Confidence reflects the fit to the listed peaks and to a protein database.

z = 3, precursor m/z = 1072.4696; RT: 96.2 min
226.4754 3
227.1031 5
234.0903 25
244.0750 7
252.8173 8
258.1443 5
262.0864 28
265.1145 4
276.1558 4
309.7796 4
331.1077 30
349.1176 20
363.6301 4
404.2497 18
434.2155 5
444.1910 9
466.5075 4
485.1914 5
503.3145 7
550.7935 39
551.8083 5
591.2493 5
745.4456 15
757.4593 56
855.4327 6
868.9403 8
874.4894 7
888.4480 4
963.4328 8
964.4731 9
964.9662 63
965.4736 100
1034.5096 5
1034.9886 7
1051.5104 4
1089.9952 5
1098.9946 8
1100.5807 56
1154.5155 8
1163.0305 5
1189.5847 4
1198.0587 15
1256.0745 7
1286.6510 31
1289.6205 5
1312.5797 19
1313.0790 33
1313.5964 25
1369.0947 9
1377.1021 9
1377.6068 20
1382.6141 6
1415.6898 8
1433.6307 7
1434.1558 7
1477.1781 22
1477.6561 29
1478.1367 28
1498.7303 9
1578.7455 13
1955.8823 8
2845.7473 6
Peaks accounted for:
276.1558 → y2+ +EK
404.2497 → y3+ +K
503.3145 → y4+ +V
745.4456 → y6+ +EI
874.4894 → y7+ +E
1100.5807 → y9+ +PE
550.7935 → y9++
1286.6510 → y11+ +GE
1415.6898 → y12+ +E
1578.7455 → y13+ +Y
1098.9946 → y18++
1163.0305 → y19++ +Q
1256.0745 → y21++ +DA
1313.0790 → y22++ +N
1377.6068 → y23++ +E
1434.1558 → y24++ +L
1477.6561 → y25++ +S
262.0864 → b2+ +C(cam)T
349.1176 → b3+ +S
591.2493 → b5+ +LE
258.1443 → y2-H2O+
1089.9952 → y18-H2O++
1154.5155 → y19-NH3++
1369.0947 → y23-NH3++
244.0750 → b2-H2O+
331.1077 → b3-H2O+
444.1910 → b4-H2O+
234.0903 → a2+
227.1031 → int EP
485.1914 → int EPEE
Top hit: C(cam)TSLENDAQQ(deam)LC(cam)SEYEGEPEEEIVKEK 65% / C(cam)TSLEN(deam)DAQQLC(cam)SEYEGEPEEEIVKEK 15% / C(cam)TSLENDAQ(deam)QLC(cam)SEYEGEPEEEIVKEK 10%
From protein: Spectrin beta chain (NEMVEDRAFT_v1g165235, A7S1C0)
Protein positions: 990-1016
Precursor neutral mass: 3214.387 Da

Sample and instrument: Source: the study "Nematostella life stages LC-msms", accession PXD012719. The sample comes from Nematostella vectensis. The proteins were cleaved with trypsin. Instrument used: Q Exactive. Fragmentation used: HCD.